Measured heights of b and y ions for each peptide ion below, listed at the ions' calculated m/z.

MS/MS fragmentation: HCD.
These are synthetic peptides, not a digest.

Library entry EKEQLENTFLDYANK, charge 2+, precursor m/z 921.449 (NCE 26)
147.113 18 y1
258.145 16 b2
261.156 55 y2
332.193 42 y3
387.187 32 b3
495.256 63 y4
515.246 11 b4
610.283 55 y5
628.330 21 b5
723.367 24 y6
757.373 18 b6
856.928 13 y14(2+)
870.436 32 y7
871.416 16 b7
971.483 24 y8
972.463 18 b8
1085.526 66 y9
1214.569 100 y10
1232.616 16 b10
1327.653 68 y11
1347.643 32 b11
1455.711 39 y12
1510.706 13 b12
1584.754 47 y13

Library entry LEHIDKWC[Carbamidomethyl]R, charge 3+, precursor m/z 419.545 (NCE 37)
175.119 94 y1
243.134 3 b2
325.166 11 y4(2+)
335.150 85 y2
380.193 34 b3
382.679 11 y5(2+)
439.221 4 y6(2+)
507.751 13 y7(2+)
521.229 100 y3
649.324 93 y4
764.351 91 y5
877.435 47 y6

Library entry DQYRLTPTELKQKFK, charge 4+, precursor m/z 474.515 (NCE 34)
147.113 47 y1
244.093 34 b2
275.671 2 y4(2+)
282.132 13 b4(2+)
294.181 24 y2
338.674 3 b5(2+)
339.719 7 y5(2+)
373.557 32 y9(3+)
389.198 6 b6(2+)
396.261 24 y6(2+)
422.276 8 y3
460.782 5 y7(2+)
496.968 6 y12(3+)
511.306 22 y8(2+)
550.335 18 y4
551.323 76 y13(3+)
559.832 100 y9(2+)
563.257 17 b4
594.009 4 y14(3+)
610.356 5 y10(2+)
676.341 12 b5
678.430 12 y5
737.388 4 b12(2+)
777.389 5 b6
791.514 8 y6
826.480 1 y13(2+)
920.556 7 y7
1021.604 5 y8

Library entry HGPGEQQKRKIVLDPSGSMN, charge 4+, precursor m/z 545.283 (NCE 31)
133.061 100 y1
195.088 15 b2
264.101 9 y2
453.593 1 b12(3+)
478.204 2 b5
491.288 2 b13(3+)
529.630 14 b14(3+)
561.981 3 b15(3+)
590.992 9 b16(3+)
609.999 22 b17(3+)
630.352 2 b11(2+)
639.010 93 b18(3+)
679.886 2 b12(2+)
682.690 16 b19(3+)
736.428 3 b13(2+)
793.942 17 b14(2+)
885.984 1 b16(2+)
914.495 2 b17(2+)
958.011 11 b18(2+)

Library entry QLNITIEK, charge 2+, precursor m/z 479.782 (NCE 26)
147.113 22 y1
242.150 11 b2
276.155 25 y2
356.193 4 b3
359.211 4 y6(2+)
389.239 18 y3
415.753 1 y7(2+)
490.287 100 y4
603.371 25 y5
717.414 59 y6
812.451 1 b7
830.498 9 y7

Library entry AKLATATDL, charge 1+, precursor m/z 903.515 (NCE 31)
200.139 55 b2
247.129 19 y2
313.223 52 b3
348.177 26 y3
384.261 87 b4
485.308 84 b5
520.261 23 y5
556.345 100 b6
591.298 24 y6
657.393 46 b7
704.383 17 y7
772.420 99 b8

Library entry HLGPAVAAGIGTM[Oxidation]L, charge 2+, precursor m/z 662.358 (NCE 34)
132.102 4 y1
251.150 71 b2
279.137 95 y2
308.172 13 b3
323.687 12 b7(2+)
359.206 19 b8(2+)
380.185 19 y3
387.716 33 b9(2+)
437.206 15 y4
444.259 12 b10(2+)
472.769 8 b11(2+)
476.262 14 b5
523.293 4 b12(2+)
550.291 5 y5
575.330 46 b6
607.312 7 y6
646.367 38 b7
678.349 3 y7
717.404 33 b8
774.426 100 b9
887.510 49 b10
944.531 24 b11
1045.579 15 b12
1192.614 2 b13

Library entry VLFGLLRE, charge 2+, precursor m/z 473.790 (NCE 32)
213.160 18 b2
304.162 3 y2
367.713 3 y6(2+)
417.250 8 b4
530.334 7 b5
587.351 45 y5
734.420 100 y6
847.504 14 y7

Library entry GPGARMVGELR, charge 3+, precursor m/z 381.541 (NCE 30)
155.081 6 b2
175.119 9 y1
288.203 20 y2
430.742 1 y7(2+)
466.261 5 y8(2+)
474.267 12 y4
494.771 100 y9(2+)
543.298 3 y10(2+)
573.336 5 y5
704.376 5 y6

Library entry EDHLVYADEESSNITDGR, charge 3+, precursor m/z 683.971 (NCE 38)
175.119 12 y1
232.140 100 y2
245.077 15 b2
347.167 17 y3
382.136 66 b3
448.215 55 y4
495.220 54 b4
561.299 26 y5
594.288 44 b5
675.342 21 y6
757.352 16 b6
762.374 20 y7
828.389 9 b7
849.406 26 y8
943.416 13 b8
978.449 6 y9
1072.458 7 b9
1201.501 1 b10

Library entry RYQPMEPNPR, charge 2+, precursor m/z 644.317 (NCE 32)
175.119 12 y1
272.172 20 y2
320.172 4 b2
420.705 4 y7(2+)
448.230 15 b3
483.267 100 y4
612.310 3 y5
676.324 8 b5
805.366 85 b6
840.403 29 y7
902.419 4 b7
968.462 11 y8
1016.462 46 b8
1113.515 5 b9
1131.525 26 y9

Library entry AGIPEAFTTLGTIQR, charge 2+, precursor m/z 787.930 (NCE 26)
175.119 2 y1
242.150 2 b3
303.178 2 y2
416.262 2 y3
468.245 2 b5
517.309 3 y4
539.282 3 b6
574.331 14 y5
667.359 100 y12(2+)
686.351 2 b7
687.415 6 y6
723.901 3 y13(2+)
788.462 22 y7
889.510 15 y8
1036.579 15 y9
1107.616 12 y10
1236.658 4 y11
1333.711 13 y12

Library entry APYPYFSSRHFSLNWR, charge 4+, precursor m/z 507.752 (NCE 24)
169.097 13 b2
332.160 6 b3
361.198 3 y2
411.716 3 y6(2+)
430.555 1 y10(3+)
475.241 11 y3
479.578 3 y11(3+)
480.895 4 b12(3+)
533.932 4 y12(3+)
566.283 100 y13(3+)
588.325 7 y4
592.277 4 b5
601.812 4 y9(2+)
620.637 66 y14(3+)
645.329 21 y10(2+)
652.988 20 y15(3+)
675.357 6 y5
718.863 19 y11(2+)
720.838 3 b12(2+)
800.394 13 y12(2+)
848.921 29 y13(2+)

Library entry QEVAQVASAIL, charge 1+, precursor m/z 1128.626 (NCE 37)
245.186 5 y2
258.108 100 b2
357.177 79 b3
428.214 53 b4
556.273 26 b5
655.341 10 b6